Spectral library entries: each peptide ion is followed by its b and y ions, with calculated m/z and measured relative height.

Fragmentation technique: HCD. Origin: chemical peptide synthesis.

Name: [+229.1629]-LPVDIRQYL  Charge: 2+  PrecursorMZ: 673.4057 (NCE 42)
132.102[5.0] y1, 295.165[3.0] y2, 343.254[66.0] b1, 423.224[2.0] y3
440.307[4.0] b2, 462.297[8.0] b6²⁺, 526.327[2.0] b7²⁺, 539.375[8.0] b3
579.325[34.0] y4, 654.402[61.0] b4, 692.409[100.0] y5, 767.486[6.0] b5
807.436[4.0] y6, 1003.557[33.0] y8

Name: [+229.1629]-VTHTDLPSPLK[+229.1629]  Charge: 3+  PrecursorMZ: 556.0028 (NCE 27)
284.176[4.0] b3²⁺, 293.710[52.0] y3²⁺, 329.239[1.0] b1, 334.700[7.0] b4²⁺
337.226[6.0] y4²⁺, 376.276[13.0] y1, 385.752[48.0] y5²⁺, 392.214[100.0] b5²⁺
430.286[2.0] b2, 442.294[6.0] y6²⁺, 448.756[57.0] b6²⁺, 489.360[7.0] y2
497.282[14.0] b7²⁺, 540.798[14.0] b8²⁺, 567.345[5.0] b3, 586.413[43.0] y3
668.393[1.0] b4, 673.445[13.0] y4, 770.497[29.0] y5, 783.420[11.0] b5
883.581[1.0] y6, 896.504[16.0] b6, 1080.589[1.0] b8

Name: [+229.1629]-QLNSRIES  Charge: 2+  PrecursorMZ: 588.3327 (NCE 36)
106.050[4.1] y1, 235.092[6.8] y2, 358.229[63.0] b1, 414.748[89.1] b5²⁺
471.313[47.9] b2, 504.278[8.2] y4, 535.811[100.0] b7²⁺, 585.356[75.3] b3
591.310[15.1] y5, 672.388[34.3] b4, 705.353[24.7] y6, 818.437[65.8] y7

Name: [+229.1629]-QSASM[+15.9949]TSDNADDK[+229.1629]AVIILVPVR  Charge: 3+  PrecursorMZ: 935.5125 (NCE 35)
175.119[68.0] y1, 358.229[67.0] b1, 371.240[71.0] y3, 445.261[33.0] b2
470.309[21.0] y4, 516.298[32.0] b3, 583.393[24.0] y5, 603.330[30.0] b4
668.966[100.0] y10²⁺, 696.477[28.0] y6, 726.479[53.0] y11²⁺, 750.365[5.0] b5
783.993[8.0] y12²⁺, 809.561[27.0] y7, 819.511[8.0] y13²⁺, 851.413[3.0] b6
876.533[40.0] y14²⁺, 908.629[15.0] y8, 934.046[5.0] y15²⁺, 948.954[4.0] b14²⁺
977.562[24.0] y16²⁺, 979.666[24.0] y9, 998.488[10.0] b15²⁺, 1028.086[10.0] y17²⁺
1053.472[7.0] b8, 1055.030[11.0] b16²⁺, 1111.572[7.0] b17²⁺, 1168.114[4.0] b18²⁺
1336.924[11.0] y10, 1451.951[6.0] y11, 1566.978[5.0] y12, 1638.015[3.0] y13

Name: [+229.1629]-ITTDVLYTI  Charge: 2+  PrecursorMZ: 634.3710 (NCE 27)
132.102[6.0] y1, 233.150[52.0] y2, 396.213[7.0] y3, 660.377[14.0] b4
759.445[49.0] b5, 872.529[100.0] b6, 1035.592[41.0] b7

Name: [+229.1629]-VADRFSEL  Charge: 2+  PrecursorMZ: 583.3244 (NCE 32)
132.102[13.0] y1, 261.145[5.0] y2, 329.239[30.0] b1, 336.206[47.0] b4²⁺
348.177[7.0] y3, 400.276[11.0] b2, 409.740[8.0] b5²⁺, 453.256[20.0] b6²⁺
515.303[66.0] b3, 517.777[100.0] b7²⁺, 651.346[60.0] y5, 671.404[4.0] b4
766.373[5.0] y6, 837.410[34.0] y7